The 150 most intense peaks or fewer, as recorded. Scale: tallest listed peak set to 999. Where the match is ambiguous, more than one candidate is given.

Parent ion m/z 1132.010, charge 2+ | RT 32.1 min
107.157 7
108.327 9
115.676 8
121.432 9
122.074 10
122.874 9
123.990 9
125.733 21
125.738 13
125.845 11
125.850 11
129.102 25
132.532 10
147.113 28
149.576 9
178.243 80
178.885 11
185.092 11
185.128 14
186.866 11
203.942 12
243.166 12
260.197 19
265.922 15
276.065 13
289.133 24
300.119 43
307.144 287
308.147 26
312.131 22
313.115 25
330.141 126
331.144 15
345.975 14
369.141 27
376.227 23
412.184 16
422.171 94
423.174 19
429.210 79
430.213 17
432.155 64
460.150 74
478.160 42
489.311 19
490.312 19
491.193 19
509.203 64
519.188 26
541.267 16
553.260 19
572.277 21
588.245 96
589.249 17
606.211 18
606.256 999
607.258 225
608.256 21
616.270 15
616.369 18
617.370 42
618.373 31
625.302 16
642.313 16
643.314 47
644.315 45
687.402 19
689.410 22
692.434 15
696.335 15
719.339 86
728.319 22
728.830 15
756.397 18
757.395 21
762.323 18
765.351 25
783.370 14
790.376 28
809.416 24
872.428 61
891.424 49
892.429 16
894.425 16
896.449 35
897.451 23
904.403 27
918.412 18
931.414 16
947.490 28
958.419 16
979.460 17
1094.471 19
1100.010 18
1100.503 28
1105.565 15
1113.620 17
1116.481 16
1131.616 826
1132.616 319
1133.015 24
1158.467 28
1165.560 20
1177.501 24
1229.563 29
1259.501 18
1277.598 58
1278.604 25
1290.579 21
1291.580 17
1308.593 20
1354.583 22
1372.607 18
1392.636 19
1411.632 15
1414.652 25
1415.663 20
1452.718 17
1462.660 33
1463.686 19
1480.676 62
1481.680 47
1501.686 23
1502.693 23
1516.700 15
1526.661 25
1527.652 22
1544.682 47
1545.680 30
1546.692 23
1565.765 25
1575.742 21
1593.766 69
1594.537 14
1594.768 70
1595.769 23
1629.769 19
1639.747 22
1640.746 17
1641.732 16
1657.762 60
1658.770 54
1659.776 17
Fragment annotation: 129.102 y1-H2O, 147.113 y1, 185.092 internal PS, 185.128 internal AI, 276.065 internal DC(+57.02), 289.133 y2-H2O, 300.119 internal PSD, 307.144 y2, 308.147 y2 isotope, 312.131 b3-H2O, 313.115 b3-NH3, 330.141 b3, 331.144 b3 isotope, 412.184 b4-NH3, 422.171 y3, 423.174 y3 isotope, 429.210 b4, 430.213 b4 isotope, 460.150 internal PSDC(+57.02), 491.193 y4-H2O, 509.203 y4, 588.245 y5-H2O, 589.249 y5-H2O isotope, 606.256 y5, 607.258 y5 isotope, 608.256 y5 2nd isotope, 719.339 y6, 728.319 b13-H2O++, 762.323 b6, 790.376 y7, 891.424 y8, 892.429 y8 isotope, 1094.471 b10-CH4SO, 1100.010 parent-CH4SO++, 1100.503 parent-CH4SO++ isotope, 1105.565 y10, 1158.467 b10, 1259.501 b11, 1277.598 y12, 1278.604 y12 isotope, 1308.593 b12-CH4SO, 1354.583 b12-H2O, 1372.607 b12, 1414.652 y13, 1415.663 y13 isotope, 1480.676 b14-CH4SO, 1481.680 b14-CH4SO isotope, 1501.686 y14, 1502.693 y14 isotope, 1526.661 b14-H2O, 1527.652 b14-H2O isotope, 1544.682 b14, 1545.680 b14 isotope, 1546.692 b14 2nd isotope, 1593.766 b15-CH4SO, 1594.768 b15-CH4SO isotope, 1595.769 b15-CH4SO 2nd isotope, 1629.769 a15, 1639.747 b15-H2O, 1640.746 b15-H2O isotope, 1657.762 b15, 1658.770 b15 isotope, 1659.776 b15 2nd isotope
Possible identities:
#1 NSQVWM(+15.99)SHGDTITAIPSDC(+57.02)K (confidence 0.99)
Theoretical neutral mass: 2262.0045 Da; Matched intensity: 56%; Cleavages seen: 15 of 19; Measured neutral mass: 2262.005 Da; Order not shown by the fragments: N1-Q3, W5-M6, G9-D10

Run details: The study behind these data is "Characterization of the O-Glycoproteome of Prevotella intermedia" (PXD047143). organism=Prevotella intermedia ATCC 25611 = DSM 20706. Sample conditions: strain: ATCC 25611. The enzyme used for digestion was trypsin. MS2 spectra: HCD, acquired on Orbitrap Fusion Lumos.